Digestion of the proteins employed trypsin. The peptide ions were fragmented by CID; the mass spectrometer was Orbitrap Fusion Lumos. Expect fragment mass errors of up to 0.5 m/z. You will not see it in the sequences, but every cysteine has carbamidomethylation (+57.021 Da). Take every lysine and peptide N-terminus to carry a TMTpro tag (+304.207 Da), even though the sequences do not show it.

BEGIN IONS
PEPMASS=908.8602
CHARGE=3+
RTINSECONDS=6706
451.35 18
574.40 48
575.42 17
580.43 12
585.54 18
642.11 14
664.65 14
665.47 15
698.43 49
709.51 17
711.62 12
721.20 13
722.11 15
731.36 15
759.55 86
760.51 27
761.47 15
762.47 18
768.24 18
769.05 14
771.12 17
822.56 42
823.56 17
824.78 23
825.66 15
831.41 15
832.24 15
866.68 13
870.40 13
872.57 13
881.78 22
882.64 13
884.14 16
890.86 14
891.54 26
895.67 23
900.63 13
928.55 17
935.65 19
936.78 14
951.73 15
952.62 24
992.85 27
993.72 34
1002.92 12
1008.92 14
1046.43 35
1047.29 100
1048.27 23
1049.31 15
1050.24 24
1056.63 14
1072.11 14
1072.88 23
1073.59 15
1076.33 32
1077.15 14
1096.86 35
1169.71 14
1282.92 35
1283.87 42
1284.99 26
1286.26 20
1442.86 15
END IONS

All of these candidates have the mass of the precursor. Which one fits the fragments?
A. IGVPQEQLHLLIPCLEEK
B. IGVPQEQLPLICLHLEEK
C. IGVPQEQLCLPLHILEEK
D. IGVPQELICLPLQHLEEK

Answer: C
Totals of matched b and y ions: 13 for A, 12 for B, 18 for C and 10 for D.

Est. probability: 99%
Assigned peaks: 451.35 [y1]; 574.40 [b3]; 575.42 [b3 isotope]; 580.43 [y2]; 642.11 [y8 2+]; 665.47 [b9 2+]; 698.43 [y9 2+]; 709.51 [y3]; 722.11 [b10 2+]; 822.56 [y4]; 823.56 [y4 isotope]; 895.67 [b13 2+]; 900.63 [a6]; 928.55 [b6]; 935.65 [y5]; 936.78 [y5 isotope]; 1008.92 [b15 2+]; 1056.63 [b7]; 1076.33 [y15 2+]; 1169.71 [b8]; 1282.92 [y8]; 1442.86 [b10]